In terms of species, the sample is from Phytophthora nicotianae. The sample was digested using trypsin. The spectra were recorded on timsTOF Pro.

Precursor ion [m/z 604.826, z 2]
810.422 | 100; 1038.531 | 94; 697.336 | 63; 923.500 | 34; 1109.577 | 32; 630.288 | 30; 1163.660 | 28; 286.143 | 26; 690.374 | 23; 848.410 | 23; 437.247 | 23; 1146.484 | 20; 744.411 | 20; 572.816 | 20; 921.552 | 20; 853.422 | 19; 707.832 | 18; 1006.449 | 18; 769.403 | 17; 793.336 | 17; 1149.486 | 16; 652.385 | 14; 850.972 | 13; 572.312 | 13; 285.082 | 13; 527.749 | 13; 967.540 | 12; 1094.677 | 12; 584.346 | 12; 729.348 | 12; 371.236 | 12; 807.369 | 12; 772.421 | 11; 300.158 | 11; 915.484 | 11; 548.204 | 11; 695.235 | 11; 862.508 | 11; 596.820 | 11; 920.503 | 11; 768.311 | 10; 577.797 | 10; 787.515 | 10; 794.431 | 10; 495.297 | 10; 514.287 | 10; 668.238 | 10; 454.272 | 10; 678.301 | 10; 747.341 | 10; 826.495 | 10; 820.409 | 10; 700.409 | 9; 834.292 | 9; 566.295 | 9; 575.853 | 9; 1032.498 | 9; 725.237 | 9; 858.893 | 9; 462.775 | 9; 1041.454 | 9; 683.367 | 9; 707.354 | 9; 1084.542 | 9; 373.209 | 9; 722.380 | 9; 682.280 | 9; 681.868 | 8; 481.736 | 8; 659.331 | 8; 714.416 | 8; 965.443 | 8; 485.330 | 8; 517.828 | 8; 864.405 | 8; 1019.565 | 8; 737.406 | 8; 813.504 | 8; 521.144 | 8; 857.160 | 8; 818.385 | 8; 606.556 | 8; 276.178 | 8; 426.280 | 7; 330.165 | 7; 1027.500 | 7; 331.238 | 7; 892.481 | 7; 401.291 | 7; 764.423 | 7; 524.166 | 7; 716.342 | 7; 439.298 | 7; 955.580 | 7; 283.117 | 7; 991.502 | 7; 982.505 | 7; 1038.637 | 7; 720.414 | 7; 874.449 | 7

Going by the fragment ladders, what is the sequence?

From precursor m/z 604.826 and charge 2+, the neutral mass comes to 1207.637 Da.

y ions: C-terminus first, starting mass water plus a proton (19.018):
y ion 437.247: +418.229 = an unread stretch
y ion 566.295: +129.048 = E
y ion 697.336: +131.041 = M
y ion 810.422: +113.086 = L/I
y ion 923.500: +113.078 = L/I
y ion 1038.531: +115.031 = D
y ion 1109.577: +71.046 = A
The gap from the last y ion to the whole peptide (MH+) is 99.07, which corresponds to V

So far the sequence reads VADLLME(418.229 Da), with masses in place of the unread parts. Leu and Ile weigh the same, so both are written L.

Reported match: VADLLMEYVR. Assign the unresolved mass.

418.229 = YVR (calculated 418.233)
Total: 1207.627 Da calculated, 1207.637 Da from the precursor.

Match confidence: 99%
What each peak is: 286.143 b3; 300.158 internal-ADL; 437.247 y3; 566.295 y4; 697.336 y5; 810.422 y6; 923.500 y7; 1038.531 y8; 1109.577 y9